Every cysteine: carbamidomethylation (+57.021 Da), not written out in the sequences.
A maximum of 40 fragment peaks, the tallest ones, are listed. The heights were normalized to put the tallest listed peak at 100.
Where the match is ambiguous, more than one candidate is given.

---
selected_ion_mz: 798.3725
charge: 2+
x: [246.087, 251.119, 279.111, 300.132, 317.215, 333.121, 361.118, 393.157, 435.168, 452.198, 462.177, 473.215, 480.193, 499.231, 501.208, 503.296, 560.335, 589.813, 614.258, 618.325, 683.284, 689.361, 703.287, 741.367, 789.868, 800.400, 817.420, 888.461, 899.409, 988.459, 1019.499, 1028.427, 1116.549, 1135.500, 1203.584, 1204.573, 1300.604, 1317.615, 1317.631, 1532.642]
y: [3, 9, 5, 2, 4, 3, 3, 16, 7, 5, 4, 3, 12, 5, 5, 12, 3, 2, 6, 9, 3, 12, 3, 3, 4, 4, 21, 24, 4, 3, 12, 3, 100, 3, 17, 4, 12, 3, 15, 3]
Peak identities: y3 +VAK (317.215); y4 +W (503.296); y5 +D (618.325); y6 +A (689.361); y7 +Q (817.420); y8 +A (888.461); y9 +M (1019.499); y10 +P (1116.549); y11 +S (1203.584); y12 +N (1317.631); b2 +FM (279.111); b3 +N (393.157); b4 +S (480.193); y7-NH3 (800.400); y12-NH3 (1300.604); b4-H2O (462.177); a2 (251.119); a4 (452.198); p-NH3++ (789.868); int MNS (333.121); int PMAQA (499.231); int QADW (501.208); int PMAQAD (614.258)
Candidate peptides:
1) FMNSPMAQADWVAK [99%]
Mods: none
Calculated mass: 1594.7272 Da
Precursor error: +2.0 ppm
Protein match: Myosin-11 (Myh11, O08638)
Residues: 20-33
Neutral mass: 1594.730 Da
Specificity: one end was not made by the enzyme
Order taken from the database: F1-M2, V12-K14

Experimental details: Derived from Mus musculus. Enzyme: trypsin. The mass spectrometer was timsTOF Pro. Fragment peaks have been charge-reduced to 1+ wherever their charge could be determined.